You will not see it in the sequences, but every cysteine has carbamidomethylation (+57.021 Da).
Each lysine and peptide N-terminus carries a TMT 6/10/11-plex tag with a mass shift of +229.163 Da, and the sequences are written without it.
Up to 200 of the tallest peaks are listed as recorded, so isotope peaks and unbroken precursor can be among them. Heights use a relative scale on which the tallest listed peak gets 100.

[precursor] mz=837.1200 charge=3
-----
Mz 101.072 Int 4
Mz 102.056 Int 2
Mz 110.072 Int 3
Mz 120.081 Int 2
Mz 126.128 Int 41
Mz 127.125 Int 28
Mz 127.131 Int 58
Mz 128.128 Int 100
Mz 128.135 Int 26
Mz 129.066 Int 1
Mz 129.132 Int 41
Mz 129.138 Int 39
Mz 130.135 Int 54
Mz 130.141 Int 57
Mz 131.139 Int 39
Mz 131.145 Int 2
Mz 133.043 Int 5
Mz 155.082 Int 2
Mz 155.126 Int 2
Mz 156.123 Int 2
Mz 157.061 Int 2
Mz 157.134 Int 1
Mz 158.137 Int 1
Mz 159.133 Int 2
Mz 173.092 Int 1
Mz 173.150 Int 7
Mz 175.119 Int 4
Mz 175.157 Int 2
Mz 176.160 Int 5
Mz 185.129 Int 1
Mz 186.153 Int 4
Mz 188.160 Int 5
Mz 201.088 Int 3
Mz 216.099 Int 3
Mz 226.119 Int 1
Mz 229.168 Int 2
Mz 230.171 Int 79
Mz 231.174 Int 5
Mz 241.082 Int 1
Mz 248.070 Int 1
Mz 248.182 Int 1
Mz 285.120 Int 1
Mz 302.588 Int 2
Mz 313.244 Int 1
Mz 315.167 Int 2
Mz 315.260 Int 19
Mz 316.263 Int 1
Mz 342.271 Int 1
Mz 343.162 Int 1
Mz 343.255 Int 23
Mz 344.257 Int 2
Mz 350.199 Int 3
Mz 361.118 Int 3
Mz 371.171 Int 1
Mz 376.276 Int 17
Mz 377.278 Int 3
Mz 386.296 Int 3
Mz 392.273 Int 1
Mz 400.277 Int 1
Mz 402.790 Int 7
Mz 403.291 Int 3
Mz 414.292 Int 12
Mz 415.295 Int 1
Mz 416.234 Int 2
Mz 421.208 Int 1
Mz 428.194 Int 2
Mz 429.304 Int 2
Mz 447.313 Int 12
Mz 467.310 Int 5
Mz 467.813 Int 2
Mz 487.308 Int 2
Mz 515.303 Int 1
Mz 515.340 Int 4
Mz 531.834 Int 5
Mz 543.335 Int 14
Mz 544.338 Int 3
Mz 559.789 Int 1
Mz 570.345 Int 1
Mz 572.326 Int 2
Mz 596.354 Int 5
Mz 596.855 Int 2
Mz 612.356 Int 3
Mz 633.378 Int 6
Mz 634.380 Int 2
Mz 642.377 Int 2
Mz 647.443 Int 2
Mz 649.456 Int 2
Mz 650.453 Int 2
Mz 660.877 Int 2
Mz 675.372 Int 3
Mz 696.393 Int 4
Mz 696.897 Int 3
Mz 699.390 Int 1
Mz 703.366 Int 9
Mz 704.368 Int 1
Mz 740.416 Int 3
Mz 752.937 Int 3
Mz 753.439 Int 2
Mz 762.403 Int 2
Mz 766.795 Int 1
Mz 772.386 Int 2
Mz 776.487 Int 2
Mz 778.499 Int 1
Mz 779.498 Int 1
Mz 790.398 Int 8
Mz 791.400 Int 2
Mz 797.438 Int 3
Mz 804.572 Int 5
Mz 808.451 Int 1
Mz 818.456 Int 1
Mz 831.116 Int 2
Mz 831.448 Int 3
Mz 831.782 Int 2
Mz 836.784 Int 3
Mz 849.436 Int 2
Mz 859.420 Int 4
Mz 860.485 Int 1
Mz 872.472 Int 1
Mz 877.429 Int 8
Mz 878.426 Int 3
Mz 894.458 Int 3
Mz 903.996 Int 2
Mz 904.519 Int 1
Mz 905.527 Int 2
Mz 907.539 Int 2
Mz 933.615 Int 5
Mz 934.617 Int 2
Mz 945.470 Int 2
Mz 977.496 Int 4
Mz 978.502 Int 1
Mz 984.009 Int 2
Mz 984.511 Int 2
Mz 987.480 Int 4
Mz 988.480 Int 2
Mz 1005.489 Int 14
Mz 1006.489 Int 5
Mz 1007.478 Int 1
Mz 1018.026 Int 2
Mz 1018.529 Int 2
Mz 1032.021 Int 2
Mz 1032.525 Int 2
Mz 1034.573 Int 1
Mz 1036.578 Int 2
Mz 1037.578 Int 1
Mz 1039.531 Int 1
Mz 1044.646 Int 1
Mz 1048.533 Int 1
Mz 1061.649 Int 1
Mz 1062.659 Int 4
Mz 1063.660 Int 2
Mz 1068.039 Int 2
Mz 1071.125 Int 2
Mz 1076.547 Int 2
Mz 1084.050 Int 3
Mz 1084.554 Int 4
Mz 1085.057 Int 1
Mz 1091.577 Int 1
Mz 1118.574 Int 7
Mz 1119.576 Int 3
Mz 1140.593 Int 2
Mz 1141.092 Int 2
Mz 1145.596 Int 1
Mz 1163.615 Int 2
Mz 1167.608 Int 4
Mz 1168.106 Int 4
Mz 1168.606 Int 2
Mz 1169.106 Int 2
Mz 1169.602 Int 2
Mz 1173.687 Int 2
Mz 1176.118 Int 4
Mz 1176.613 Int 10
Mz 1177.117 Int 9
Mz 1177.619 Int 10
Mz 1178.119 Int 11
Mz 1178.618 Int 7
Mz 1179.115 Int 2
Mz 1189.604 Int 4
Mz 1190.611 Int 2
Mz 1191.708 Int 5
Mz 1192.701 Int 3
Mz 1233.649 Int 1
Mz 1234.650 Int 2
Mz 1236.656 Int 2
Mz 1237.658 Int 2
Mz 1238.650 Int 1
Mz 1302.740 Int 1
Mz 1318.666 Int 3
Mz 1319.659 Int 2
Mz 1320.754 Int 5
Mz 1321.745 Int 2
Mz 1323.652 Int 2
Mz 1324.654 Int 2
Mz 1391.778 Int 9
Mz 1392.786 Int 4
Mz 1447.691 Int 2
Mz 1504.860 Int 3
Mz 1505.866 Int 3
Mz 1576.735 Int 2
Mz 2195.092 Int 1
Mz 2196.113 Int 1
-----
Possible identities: {"IAECSSQLAEEEEKAK": "99%"}
Calculated monoisotopic mass: 2508.3350 Da
Precursor error: +1.3 ppm
Share of listed intensity explained: 80%
Cleavages seen: 15 of 15
Source protein: Myosin-10 (Myh10, Q61879)
Protein positions: 1008-1023
Organism: Mus musculus
Precursor neutral mass: 2508.338 Da
Order not fixed by the main ion series: none
Ion assignments: Q immonium (101.072), E immonium (102.056), reporter ion (126.128), reporter ion (127.125), reporter ion (127.131), reporter ion (128.128), reporter ion (128.135), reporter ion (129.132), reporter ion (129.138), reporter ion (130.135), reporter ion (130.141), reporter ion (131.139), reporter ion (131.145), C(cam) immonium (133.043), internal-LA-CO (157.134), internal-AE-CO (173.092), internal-LA (185.129), internal-AE (201.088), internal-SQ (216.099), intact tag (230.171), intact tag isotope (231.174), internal-CS (248.070), a1+ (315.260), a1+ isotope (316.263), b1+ (343.255), b1+ isotope (344.257), internal-AEC (361.118), y1+ (376.276), y1+ isotope (377.278), a2+ (386.296), y3++ (402.790), y3++ isotope (403.291), b2+ (414.292), b2+ isotope (415.295), y2-H2O+ (429.304), y2+ (447.313), y4++ (467.310), y4++ isotope (467.813), internal-EK (487.308), a3+ (515.340), y5++ (531.834), b3+ (543.335), b3+ isotope (544.338), y6++ (596.354), y6++ isotope (596.855), y7++ (660.877), a4+ (675.372), y8++ (696.393), y8++ isotope (696.897), b4+ (703.366), b4+ isotope (704.368), y9++ (752.937), y9++ isotope (753.439), a5+ (762.403), b5-H2O+ (772.386), b5+ (790.398), b5+ isotope (791.400), y3+ (804.572), y10-NH3++ (808.451), precursor-H2O+++ (831.116), precursor-NH3+++ (831.448), precursor-NH3+++ isotope (831.782), a6+ (849.436), b6-H2O+ (859.420), y11++ (860.485), b6+ (877.429), b6+ isotope (878.426), y12++ (903.996), y4+ (933.615), y4+ isotope (934.617), a7+ (977.496), a7+ isotope (978.502), y13++ (984.009), y13++ isotope (984.511), b7-H2O+ (987.480), b7-H2O+ isotope (988.480), b7+ (1005.489), b7+ isotope (1006.489), b14++ (1032.021), b14++ isotope (1032.525), y14-H2O++ (1039.531), y5-H2O+ (1044.646), y14++ (1048.533), y5+ (1062.659), y5+ isotope (1063.660), y15++ (1084.050), y15++ isotope (1084.554), y15++ 2nd isotope (1085.057), b8+ (1118.574), b8+ isotope (1119.576), y6-H2O+ (1173.687), b9+ (1189.604), b9+ isotope (1190.611), y6+ (1191.708), y6+ isotope (1192.701), y7-H2O+ (1302.740), y7+ (1320.754), y7+ isotope (1321.745), y8+ (1391.778), y8+ isotope (1392.786), b11+ (1447.691), y9+ (1504.860), y9+ isotope (1505.866), b12+ (1576.735)

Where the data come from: Source organism: Mus musculus. Conditions of this sample: material: skeletal muscle. Protease used: trypsin. Instrument of acquisition: Q Exactive HF.